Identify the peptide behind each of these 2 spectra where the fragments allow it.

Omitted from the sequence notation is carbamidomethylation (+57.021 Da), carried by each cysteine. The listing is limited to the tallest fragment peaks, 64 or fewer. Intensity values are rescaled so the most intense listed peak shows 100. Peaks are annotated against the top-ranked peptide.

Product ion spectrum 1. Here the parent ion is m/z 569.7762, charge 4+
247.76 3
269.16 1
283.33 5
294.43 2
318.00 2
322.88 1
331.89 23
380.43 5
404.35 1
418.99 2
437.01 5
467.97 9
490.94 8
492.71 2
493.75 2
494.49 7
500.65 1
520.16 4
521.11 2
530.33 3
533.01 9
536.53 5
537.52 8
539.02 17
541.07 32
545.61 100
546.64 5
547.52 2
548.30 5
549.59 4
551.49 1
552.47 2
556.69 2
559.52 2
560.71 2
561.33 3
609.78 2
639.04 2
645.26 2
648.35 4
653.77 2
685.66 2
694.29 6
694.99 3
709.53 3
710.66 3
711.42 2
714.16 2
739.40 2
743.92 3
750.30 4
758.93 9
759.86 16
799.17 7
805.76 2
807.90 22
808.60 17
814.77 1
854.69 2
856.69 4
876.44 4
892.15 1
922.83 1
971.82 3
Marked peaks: 709.53 -> y7+; 876.44 -> y8+; 856.69 -> y15++; 494.49 -> b4+; 283.33 -> b5++; 331.89 -> b6++; 467.97 -> b12+++; 710.66 -> y13-H3PO4++; 490.94 -> b13-H3PO4+++; 537.52 -> a5+; 539.02 -> y15-H3PO4+++ or y14+++; 807.90 -> y14++ or y15-H3PO4++; 545.61 -> prec-H3PO4++++
Peptide call: HRAEAPPLQREDS(ph)GTFSLGK
Est. probability: 65%
Other possibilities: HRAEAPPLQREDSGT(ph)FSLGK [20%]; HRAEAPPLQREDSGTFS(ph)LGK [10%]

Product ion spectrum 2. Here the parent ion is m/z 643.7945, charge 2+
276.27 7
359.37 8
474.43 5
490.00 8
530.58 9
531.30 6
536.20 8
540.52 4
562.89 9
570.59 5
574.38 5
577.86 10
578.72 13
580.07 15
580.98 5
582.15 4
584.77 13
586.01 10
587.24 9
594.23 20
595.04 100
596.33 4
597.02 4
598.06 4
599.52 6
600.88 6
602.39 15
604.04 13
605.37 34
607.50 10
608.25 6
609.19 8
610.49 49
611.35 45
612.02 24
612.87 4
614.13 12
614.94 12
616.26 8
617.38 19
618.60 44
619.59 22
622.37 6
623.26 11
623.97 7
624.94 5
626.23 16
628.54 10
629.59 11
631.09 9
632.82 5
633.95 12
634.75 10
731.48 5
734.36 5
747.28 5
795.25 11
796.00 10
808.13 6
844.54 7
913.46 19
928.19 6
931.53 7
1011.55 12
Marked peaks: 359.37 -> y3+; 474.43 -> y4+; 602.39 -> y5+; 731.48 -> y6+; 844.54 -> y7+; 1011.55 -> y8+; 276.27 -> b2+; 928.19 -> b7+; 913.46 -> y8-H3PO4+; 795.25 -> b6-H2O+; 595.04 -> prec-H3PO4++
Peptide call: M(ox)KS(ph)LEQDALR
Est. probability: 90%
Formula: C49H88N15O21PS; Precursor mass error: +0.5 ppm; Intensity explained: 24%

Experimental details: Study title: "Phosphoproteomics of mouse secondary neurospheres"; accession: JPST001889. organism=Mus musculus. Proteins extracted from secondary neurospheres, digested, phosphopeptides enriched by HAMMOC (hydroxy acid-modified metal oxide chromatography), label-free nanoLC-MS/MS on LTQ Orbitrap, Mascot search, phosphopeptide peak areas clustered. Sample conditions: material: secondary neurospheres (neural stem cells). Protease used: trypsin. Instrument | LTQ Orbitrap. Fragment m/z values are accurate only to about 0.5.